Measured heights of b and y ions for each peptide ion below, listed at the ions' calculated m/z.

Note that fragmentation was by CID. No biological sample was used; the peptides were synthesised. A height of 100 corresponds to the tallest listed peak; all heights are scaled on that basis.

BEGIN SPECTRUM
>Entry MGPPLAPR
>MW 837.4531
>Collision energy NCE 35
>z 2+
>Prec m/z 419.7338
# Mass, Height, Annotation
707.420, 7, y7
650.398, 3, y6
567.296, 2, b6
553.346, 8, y5
496.259, 2, b5
456.293, 1, y4
354.214, 3, y7++
343.209, 2, y3
325.703, 100, y6++
286.122, 5, b3
272.172, 2, y2
189.069, 1, b2
END SPECTRUM

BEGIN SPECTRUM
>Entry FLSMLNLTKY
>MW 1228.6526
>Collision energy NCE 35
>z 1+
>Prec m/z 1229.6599
# Mass, Height, Annotation
1082.591, 3, y9
1048.586, 65, b9
969.507, 51, y8
920.491, 97, b8
882.475, 29, y7
819.443, 100, b7
751.435, 23, y6
706.359, 38, b6
638.351, 41, y5
592.316, 19, b5
524.308, 21, y4
479.232, 10, b4
411.224, 14, y3
348.192, 2, b3
END SPECTRUM

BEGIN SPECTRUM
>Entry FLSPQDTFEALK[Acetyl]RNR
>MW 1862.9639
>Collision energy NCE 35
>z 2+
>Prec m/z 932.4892
# Mass, Height, Annotation
1716.903, 2, y14
1689.859, 6, b14
1603.819, 2, y13
1575.817, 4, b13
1249.610, 1, b11
1176.648, 19, y9
1136.526, 2, b10
1075.601, 2, y8
1065.489, 5, b9
858.955, 5, y14++
802.413, 20, y13++
799.490, 23, y6
789.378, 2, b7
788.412, 3, b13++
758.897, 22, y12++
728.453, 7, y5
710.371, 2, y11++
688.330, 6, b6
646.341, 3, y10++
615.369, 2, y4
588.828, 100, y9++
573.303, 1, b5
538.304, 4, y8++
445.263, 2, y3
348.192, 1, b3
289.162, 2, y2
END SPECTRUM

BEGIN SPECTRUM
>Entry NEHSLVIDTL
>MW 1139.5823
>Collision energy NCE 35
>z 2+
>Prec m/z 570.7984
# Mass, Height, Annotation
1009.495, 7, b9
908.447, 22, b8
897.504, 3, y8
793.420, 76, b7
680.336, 43, b6
581.268, 4, b5
560.329, 4, y5
513.777, 5, y9++
505.251, 100, b9++
461.261, 16, y4
454.727, 4, b8++
397.214, 2, b7++
381.152, 1, b3
348.177, 19, y3
233.150, 13, y2
END SPECTRUM

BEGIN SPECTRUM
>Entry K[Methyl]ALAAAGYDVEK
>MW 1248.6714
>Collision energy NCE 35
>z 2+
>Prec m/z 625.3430
# Mass, Height, Annotation
1103.573, 29, b11
1036.531, 35, y10
974.531, 20, b10
875.462, 47, b9
852.410, 26, y8
781.373, 22, y7
760.435, 6, b8
710.336, 16, y6
653.314, 3, y5
597.372, 100, b7
554.288, 2, y11++
540.350, 18, b6
490.251, 5, y4
487.769, 2, b10++
469.313, 13, b5
462.227, 1, y9++
438.235, 4, b9++
426.709, 3, y8++
398.276, 10, b4
391.190, 1, y7++
380.721, 2, b8++
375.224, 23, y3
355.671, 5, y6++
327.239, 3, b3
299.190, 2, b7++
276.155, 4, y2
214.155, 4, b2
END SPECTRUM